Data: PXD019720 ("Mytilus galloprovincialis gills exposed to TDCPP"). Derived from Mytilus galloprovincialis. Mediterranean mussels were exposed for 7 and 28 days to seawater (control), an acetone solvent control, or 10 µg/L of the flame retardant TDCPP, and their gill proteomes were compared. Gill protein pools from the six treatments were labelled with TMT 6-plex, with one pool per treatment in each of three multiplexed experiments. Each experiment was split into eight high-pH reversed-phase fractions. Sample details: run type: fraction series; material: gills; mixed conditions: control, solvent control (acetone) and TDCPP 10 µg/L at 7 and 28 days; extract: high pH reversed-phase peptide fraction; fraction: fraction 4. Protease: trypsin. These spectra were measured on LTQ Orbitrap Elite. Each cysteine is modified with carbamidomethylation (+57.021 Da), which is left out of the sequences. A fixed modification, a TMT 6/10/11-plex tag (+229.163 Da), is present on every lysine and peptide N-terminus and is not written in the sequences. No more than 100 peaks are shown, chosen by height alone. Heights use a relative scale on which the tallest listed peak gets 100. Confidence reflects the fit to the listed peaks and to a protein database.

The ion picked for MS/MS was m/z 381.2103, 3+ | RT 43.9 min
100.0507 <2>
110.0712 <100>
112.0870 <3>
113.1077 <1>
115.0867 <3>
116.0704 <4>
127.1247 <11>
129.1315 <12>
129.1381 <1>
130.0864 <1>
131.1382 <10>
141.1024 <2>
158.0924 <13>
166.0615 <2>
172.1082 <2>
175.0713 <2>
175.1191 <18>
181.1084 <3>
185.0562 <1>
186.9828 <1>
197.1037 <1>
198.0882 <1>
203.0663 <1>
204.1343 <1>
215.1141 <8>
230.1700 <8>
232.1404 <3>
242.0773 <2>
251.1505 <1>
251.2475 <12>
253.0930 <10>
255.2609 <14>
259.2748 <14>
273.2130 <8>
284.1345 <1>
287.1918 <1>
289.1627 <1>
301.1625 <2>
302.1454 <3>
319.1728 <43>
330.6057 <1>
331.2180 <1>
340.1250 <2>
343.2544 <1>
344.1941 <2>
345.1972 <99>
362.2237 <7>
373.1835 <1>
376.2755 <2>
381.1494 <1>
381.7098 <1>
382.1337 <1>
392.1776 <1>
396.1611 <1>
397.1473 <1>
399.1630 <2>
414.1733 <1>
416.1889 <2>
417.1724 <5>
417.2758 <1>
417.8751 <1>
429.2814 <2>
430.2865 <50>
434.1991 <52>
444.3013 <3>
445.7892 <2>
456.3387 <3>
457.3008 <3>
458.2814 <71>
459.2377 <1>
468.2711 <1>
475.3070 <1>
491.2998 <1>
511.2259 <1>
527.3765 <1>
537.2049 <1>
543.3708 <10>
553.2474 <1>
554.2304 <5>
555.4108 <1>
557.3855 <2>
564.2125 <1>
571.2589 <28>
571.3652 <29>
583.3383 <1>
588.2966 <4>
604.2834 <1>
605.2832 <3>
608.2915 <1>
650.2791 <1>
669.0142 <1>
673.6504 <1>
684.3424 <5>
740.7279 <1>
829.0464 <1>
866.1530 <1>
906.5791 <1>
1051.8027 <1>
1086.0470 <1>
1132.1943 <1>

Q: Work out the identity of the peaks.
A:
175.1191	y1
232.1404	y2
319.1728	y3
434.1991	y4
571.2589	y5
684.3424	y6
345.1972	b1
458.2814	b2
571.3652	b3
158.0924	y1-NH3
215.1141	y2-NH3
301.1625	y3-H2O
302.1454	y3-NH3
416.1889	y4-H2O
417.1724	y4-NH3
553.2474	y5-H2O
554.2304	y5-NH3
430.2865	a2
543.3708	a3
175.0713	DS-CO internal
185.0562	DS-H2O internal
203.0663	DS internal
251.1505	IH internal
253.0930	HD internal
340.1250	HDS internal
397.1473	HDSG internal
110.0712	imm. H
112.0870	imm. R-NH3
230.1700	tag ion
127.1247	reporter ion
129.1315	reporter ion
129.1381	reporter ion
131.1382	reporter ion

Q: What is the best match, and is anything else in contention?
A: DIIHDSGR (99%)

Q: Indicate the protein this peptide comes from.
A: Large ribosomal subunit protein uL2 (MGAL_10B002447, A0A8B6C5C7), residues 47 to 54.

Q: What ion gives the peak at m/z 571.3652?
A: m/z 571.3652, ion b3, the first 3 residues (DII), charge 1+.

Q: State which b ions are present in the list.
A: b1, b2 and b3.

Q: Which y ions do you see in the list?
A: y1, y2, y3, y4, y5 and y6.